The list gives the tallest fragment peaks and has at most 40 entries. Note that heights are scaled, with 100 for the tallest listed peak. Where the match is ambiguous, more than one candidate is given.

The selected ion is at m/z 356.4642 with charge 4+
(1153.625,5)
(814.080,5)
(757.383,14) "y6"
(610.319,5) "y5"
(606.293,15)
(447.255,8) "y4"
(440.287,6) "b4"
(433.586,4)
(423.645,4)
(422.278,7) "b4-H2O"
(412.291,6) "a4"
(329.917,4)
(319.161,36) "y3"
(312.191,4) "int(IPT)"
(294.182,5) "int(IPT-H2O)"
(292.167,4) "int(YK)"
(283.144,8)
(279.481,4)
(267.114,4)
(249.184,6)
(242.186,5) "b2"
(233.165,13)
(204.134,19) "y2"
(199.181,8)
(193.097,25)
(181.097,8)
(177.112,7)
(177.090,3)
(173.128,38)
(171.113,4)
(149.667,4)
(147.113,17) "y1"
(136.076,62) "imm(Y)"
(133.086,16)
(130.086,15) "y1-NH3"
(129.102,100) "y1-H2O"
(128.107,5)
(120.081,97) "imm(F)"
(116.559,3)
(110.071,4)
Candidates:
1. KIPTLIFYKN[Deamidated]GK, 99%
Mods: deamidation on N10
Precursor mass error: -0.4 ppm
Explained intensity: 68%
Bond coverage: 8 of 11
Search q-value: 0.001
Precursor neutral mass: 1421.828 Da

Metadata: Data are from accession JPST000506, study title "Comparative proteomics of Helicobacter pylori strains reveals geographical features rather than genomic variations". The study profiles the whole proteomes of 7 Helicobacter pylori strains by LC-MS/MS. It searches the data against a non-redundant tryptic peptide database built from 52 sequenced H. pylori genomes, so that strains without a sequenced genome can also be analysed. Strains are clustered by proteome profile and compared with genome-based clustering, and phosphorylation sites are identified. Sample details: organism: Helicobacter pylori. Protease used: trypsin.